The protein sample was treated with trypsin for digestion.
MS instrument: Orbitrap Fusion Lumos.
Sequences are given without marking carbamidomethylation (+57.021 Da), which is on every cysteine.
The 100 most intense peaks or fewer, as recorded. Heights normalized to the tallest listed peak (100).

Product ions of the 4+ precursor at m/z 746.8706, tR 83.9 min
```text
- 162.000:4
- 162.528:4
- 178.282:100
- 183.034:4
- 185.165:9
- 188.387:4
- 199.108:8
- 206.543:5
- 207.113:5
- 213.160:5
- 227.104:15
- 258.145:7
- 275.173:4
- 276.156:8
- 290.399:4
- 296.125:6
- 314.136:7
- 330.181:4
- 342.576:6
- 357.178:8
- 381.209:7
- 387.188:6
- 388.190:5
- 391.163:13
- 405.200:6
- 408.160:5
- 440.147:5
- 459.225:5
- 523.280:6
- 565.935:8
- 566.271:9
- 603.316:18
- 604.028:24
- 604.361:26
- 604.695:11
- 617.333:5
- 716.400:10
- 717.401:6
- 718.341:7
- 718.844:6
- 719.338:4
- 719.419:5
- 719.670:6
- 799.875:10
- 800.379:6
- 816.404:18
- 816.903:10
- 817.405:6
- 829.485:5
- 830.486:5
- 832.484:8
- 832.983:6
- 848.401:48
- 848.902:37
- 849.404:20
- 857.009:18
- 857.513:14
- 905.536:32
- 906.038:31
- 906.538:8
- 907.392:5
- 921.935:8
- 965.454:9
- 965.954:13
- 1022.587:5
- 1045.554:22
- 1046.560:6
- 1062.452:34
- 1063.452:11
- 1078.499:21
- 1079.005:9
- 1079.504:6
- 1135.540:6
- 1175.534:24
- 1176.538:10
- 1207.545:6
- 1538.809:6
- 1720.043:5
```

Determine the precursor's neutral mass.
Multiplying (m/z − 1.00728) by 4 gives a neutral mass of 2983.453 Da.

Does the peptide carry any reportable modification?
Yes. On the peptide: oxidation on M14.

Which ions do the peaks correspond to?
276.16  y2 +EK
405.20  y3 +E
1045.55  y9
523.28  y9++
718.34  y12++ +M[+15.9949]NE
799.88  y13++ +Y
848.40  y14++ +P
565.94  y14+++
921.94  y15++ +F
965.45  y16++ +S
1078.50  y18++ +PE
213.16  b2 +LV
603.32  b5 +FNE
716.40  b6 +I
829.49  b7 +L
258.15  y2-H2O
387.19  y3-H2O
816.40  y14-CH4SO++
185.17  a2
296.13  int. PES-H2O
314.14  int. PES
330.18  int. KSN
357.18  int. NEI
391.16  int. FNE
408.16  int. PYM[+15.9949]
566.27  y14+++ M+1
717.40  b6 M+1
718.84  y12++ M+1
800.38  y13++ M+1
816.90  y14-CH4SO++ M+1
817.41  y14-CH4SO++ M+2
830.49  b7 M+1
848.90  y14++ M+1
849.40  y14++ M+2
965.95  y16++ M+1
1046.56  y9 M+1
1079.01  y18++ M+1
1079.50  y18++ M+2

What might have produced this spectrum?
LVFNEILPESFPYM[+15.9949]NEPTKSNIEEK (99%)